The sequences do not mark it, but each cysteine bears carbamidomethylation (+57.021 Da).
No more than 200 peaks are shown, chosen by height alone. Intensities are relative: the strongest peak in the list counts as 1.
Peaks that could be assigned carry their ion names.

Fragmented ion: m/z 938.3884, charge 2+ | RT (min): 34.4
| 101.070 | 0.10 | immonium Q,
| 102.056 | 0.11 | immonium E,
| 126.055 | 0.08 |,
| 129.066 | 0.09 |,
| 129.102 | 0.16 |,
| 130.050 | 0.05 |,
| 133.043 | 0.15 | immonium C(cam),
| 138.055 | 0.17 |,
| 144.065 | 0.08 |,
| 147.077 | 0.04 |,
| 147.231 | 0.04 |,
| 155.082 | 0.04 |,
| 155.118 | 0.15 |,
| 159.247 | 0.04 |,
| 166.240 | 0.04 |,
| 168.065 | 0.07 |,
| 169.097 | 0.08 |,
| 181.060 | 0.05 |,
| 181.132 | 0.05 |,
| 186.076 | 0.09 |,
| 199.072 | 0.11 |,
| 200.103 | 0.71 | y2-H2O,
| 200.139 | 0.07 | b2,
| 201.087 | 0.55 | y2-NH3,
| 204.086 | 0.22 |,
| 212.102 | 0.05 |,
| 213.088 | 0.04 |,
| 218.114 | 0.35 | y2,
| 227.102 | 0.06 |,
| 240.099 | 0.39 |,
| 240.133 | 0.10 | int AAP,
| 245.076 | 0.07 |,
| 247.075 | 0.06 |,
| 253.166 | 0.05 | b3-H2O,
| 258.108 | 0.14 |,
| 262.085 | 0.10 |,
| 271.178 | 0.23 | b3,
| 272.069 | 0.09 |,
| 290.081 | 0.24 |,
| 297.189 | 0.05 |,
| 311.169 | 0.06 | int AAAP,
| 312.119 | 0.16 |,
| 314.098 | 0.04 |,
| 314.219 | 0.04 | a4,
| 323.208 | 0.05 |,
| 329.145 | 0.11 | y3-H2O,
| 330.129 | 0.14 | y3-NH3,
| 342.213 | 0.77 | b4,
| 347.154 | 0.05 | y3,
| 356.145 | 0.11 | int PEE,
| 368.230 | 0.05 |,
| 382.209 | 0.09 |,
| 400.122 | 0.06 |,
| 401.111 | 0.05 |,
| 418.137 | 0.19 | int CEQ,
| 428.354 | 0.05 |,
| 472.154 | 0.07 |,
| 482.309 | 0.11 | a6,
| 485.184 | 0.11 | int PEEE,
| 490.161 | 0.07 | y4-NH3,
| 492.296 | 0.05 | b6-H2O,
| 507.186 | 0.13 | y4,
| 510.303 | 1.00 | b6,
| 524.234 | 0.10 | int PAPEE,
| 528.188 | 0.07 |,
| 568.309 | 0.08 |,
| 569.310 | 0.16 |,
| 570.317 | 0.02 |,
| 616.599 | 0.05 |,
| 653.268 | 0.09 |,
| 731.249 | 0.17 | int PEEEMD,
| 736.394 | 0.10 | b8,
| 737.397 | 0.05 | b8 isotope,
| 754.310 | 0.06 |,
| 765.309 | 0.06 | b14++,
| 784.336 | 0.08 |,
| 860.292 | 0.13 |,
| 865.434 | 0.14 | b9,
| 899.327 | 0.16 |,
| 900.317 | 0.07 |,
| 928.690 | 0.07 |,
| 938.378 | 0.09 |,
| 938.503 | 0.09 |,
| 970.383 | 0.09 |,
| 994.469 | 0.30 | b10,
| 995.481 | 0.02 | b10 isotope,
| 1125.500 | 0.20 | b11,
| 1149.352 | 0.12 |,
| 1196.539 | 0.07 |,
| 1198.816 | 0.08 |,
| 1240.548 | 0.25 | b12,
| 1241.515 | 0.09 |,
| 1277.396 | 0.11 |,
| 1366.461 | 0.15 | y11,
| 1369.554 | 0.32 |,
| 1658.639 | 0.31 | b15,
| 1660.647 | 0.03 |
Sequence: KAAAPAPEEEMDECEQA
P(correct): 99%
Calculated monoisotopic mass: 1874.7662 Da
Mass error: -2.1 ppm
Taxon: Mus musculus
Observed mass: 1874.762 Da

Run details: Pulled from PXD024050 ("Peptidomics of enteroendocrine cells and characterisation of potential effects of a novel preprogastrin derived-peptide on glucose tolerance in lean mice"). Origin (species): Mus musculus. The peptides went into the measurement without being digested by a protease. The instrument used was Q Exactive.